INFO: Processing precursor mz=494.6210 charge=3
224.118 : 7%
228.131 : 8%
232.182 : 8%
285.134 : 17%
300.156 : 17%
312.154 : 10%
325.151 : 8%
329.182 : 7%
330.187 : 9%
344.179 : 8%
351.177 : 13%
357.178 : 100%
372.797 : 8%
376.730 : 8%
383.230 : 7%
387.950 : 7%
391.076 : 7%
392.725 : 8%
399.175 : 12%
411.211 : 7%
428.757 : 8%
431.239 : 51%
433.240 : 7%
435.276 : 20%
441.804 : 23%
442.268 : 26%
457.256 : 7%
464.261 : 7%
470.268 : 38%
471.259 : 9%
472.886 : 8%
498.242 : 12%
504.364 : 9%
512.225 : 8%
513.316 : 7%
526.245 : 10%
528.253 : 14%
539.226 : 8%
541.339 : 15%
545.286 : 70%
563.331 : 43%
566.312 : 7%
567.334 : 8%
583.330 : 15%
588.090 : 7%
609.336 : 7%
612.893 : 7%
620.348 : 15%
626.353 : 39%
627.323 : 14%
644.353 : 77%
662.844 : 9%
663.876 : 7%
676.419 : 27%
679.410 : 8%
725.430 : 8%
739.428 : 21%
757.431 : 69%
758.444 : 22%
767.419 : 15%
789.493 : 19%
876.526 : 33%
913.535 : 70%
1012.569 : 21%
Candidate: [Carbamidomethyl]-IGELVGVLVNHFK [moderate]
Explained peaks: 431.239 is y3, 545.286 is y4, 644.353 is y5, 757.431 is y6, 428.757 is y7++, 913.535 is y8, 563.331 is y10++, 228.131 is b2, 357.178 is b3, 470.268 is b4, 626.353 is b6, 725.430 is b7, 528.253 is y4-NH3, 627.323 is y5-NH3, 329.182 is a3, 442.268 is a4, 285.134 is int. HF, 300.156 is int. GEL, 351.177 is int. VNH, 464.261 is int. LVNH

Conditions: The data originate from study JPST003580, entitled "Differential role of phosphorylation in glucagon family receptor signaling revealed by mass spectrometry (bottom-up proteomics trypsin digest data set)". The sample is from Homo sapiens. The sample: strain: FreeStyle 293-F; material: cells; treatment: vehicle (DMSO); time: 10 min. The enzyme used for digestion was trypsin.